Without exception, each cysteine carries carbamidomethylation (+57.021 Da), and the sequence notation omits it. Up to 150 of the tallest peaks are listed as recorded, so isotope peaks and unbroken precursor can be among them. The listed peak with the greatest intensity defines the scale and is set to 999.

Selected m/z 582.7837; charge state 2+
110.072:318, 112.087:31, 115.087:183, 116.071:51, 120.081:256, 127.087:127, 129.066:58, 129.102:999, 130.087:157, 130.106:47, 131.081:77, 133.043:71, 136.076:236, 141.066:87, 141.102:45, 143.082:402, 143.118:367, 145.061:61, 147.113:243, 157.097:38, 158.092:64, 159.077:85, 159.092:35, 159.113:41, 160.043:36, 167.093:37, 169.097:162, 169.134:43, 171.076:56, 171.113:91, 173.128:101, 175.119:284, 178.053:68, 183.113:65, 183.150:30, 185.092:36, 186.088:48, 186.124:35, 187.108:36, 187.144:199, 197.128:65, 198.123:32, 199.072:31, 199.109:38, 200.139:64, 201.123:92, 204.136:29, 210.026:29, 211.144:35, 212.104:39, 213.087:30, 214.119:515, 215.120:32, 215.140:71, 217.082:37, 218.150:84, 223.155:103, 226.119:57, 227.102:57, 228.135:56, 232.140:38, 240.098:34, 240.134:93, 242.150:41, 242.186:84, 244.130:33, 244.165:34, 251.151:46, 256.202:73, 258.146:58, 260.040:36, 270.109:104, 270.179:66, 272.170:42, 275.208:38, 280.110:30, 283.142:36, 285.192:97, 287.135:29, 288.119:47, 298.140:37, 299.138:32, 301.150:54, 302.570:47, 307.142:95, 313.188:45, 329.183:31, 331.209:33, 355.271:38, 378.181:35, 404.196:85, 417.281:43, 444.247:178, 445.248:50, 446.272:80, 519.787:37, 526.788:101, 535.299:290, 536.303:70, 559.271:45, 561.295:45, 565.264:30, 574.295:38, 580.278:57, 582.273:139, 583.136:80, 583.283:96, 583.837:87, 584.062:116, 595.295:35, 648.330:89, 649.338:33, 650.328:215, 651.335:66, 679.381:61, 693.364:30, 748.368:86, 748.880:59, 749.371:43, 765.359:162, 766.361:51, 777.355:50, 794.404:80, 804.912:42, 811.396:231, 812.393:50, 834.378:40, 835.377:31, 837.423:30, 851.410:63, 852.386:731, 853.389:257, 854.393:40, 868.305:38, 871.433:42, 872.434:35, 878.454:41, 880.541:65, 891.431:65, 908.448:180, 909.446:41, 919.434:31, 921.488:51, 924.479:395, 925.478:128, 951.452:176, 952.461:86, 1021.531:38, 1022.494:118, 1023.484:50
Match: AAAVSDN[Deamidated]GFGVR
Certainty: very high
PTMs: deamidation on N7; Elemental formula: C49H77N15O18; Calculated monoisotopic mass: 1163.5571 Da; Mass error: -3.6 ppm; Cleavages seen: 8 of 11; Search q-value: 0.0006; Protein match: Fibroin heavy chain-like (GEV33_004726, A0A8J6LG41); Position in protein: 746-757; Organism: Tenebrio molitor; Observed mass: 1163.553 Da
Fragment ions: 112.087 [Imm-R-NH3], 115.087 [a2], 120.081 [Imm-F], 143.082 [b2], 158.092 [y1-NH3], 175.119 [y1], 186.124 [a3], 214.119 [b3], 215.120 [b3 isotope], 240.134 [internal AVS-H2O], 242.150 [internal AAV], 258.146 [internal AVS], 285.192 [a4], 313.188 [b4], 329.183 [internal AAVS], 331.209 [y3], 535.299 [y5], 536.303 [y5 isotope], 650.328 [y6], 651.335 [y6 isotope], 765.359 [y7], 766.361 [y7 isotope], 852.386 [y8], 853.389 [y8 isotope], 854.393 [y8 2nd isotope], 951.452 [y9], 952.461 [y9 isotope], 1022.494 [y10]

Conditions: The origin of the sample is Tenebrio molitor. Recorded for this sample: material: ovary; time: 1 days post-eclosion. Digestion was done with trypsin. Fragment spectra were generated by HCD and measured on Q Exactive HF.